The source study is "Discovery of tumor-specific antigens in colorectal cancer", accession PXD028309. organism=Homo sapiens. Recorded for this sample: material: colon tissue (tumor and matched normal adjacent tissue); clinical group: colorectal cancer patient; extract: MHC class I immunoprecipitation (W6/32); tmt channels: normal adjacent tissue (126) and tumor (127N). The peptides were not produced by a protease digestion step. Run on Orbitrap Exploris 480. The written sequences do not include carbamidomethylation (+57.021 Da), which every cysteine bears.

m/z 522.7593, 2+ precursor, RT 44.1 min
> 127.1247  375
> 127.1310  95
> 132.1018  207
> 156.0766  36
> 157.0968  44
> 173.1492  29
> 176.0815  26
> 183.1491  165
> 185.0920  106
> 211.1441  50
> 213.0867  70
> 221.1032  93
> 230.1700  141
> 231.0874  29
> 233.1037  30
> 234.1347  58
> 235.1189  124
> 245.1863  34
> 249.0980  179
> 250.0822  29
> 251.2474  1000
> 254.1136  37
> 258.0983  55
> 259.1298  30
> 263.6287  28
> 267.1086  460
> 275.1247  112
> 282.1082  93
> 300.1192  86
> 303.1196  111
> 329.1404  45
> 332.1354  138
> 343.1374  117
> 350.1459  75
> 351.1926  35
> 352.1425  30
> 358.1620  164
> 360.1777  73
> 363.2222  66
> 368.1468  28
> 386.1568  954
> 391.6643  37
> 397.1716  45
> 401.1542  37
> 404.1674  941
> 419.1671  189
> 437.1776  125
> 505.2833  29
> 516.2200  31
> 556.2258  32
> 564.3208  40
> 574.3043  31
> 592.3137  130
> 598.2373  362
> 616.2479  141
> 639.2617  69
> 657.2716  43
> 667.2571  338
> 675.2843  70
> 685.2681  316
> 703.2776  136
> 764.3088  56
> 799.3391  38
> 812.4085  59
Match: EHHPDSPLL, probability 99%
Modified residues: none
Elemental formula: C46H69N13O15
Precursor error: +0.4 ppm
Explained intensity: 57%
Bonds covered: 6 of 8
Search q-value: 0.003
Source protein: Putative transcription factor Ovo-like 1 (OVOL1, O14753)
Order not shown by the fragments: E1-H2, P4-D5
Identified fragments:
> 127.1247  375 [unassigned]
> 127.1310  95 [unassigned]
> 132.1018  207 [y1]
> 156.0766  36 [unassigned]
> 157.0968  44 [internal-SP-28]
> 173.1492  29 [unassigned]
> 176.0815  26 [unassigned]
> 183.1491  165 [internal-PL-28]
> 185.0920  106 [internal-SP]
> 211.1441  50 [internal-PL]
> 213.0867  70 [internal-PD]
> 221.1032  93 [unassigned]
> 230.1700  141 [unassigned]
> 231.0874  29 [unassigned]
> 233.1037  30 [unassigned]
> 234.1347  58 [unassigned]
> 235.1189  124 [internal-HP]
> 245.1863  34 [y2]
> 249.0980  179 [b2-18]
> 250.0822  29 [unassigned]
> 251.2474  1000 [unassigned]
> 254.1136  37 [unassigned]
> 258.0983  55 [unassigned]
> 259.1298  30 [unassigned]
> 263.6287  28 [unassigned]
> 267.1086  460 [b2]
> 275.1247  112 [internal-HH]
> 282.1082  93 [internal-PDS-18]
> 300.1192  86 [internal-PDS]
> 303.1196  111 [unassigned]
> 329.1404  45 [unassigned]
> 332.1354  138 [unassigned]
> 343.1374  117 [b6-18^2]
> 350.1459  75 [internal-HPD]
> 351.1926  35 [unassigned]
> 352.1425  30 [b6^2]
> 358.1620  164 [unassigned]
> 360.1777  73 [unassigned]
> 363.2222  66 [unassigned]
> 368.1468  28 [unassigned]
> 386.1568  954 [b3-18]
> 391.6643  37 [b7-18^2]
> 397.1716  45 [internal-PDSP]
> 401.1542  37 [unassigned]
> 404.1674  941 [b3]
> 419.1671  189 [unassigned]
> 437.1776  125 [internal-HPDS]
> 505.2833  29 [unassigned]
> 516.2200  31 [unassigned]
> 556.2258  32 [unassigned]
> 564.3208  40 [unassigned]
> 574.3043  31 [unassigned]
> 592.3137  130 [unassigned]
> 598.2373  362 [b5-18]
> 616.2479  141 [b5]
> 639.2617  69 [unassigned]
> 657.2716  43 [unassigned]
> 667.2571  338 [unassigned]
> 675.2843  70 [a6]
> 685.2681  316 [b6-18]
> 703.2776  136 [b6]
> 764.3088  56 [unassigned]
> 799.3391  38 [unassigned]
> 812.4085  59 [unassigned]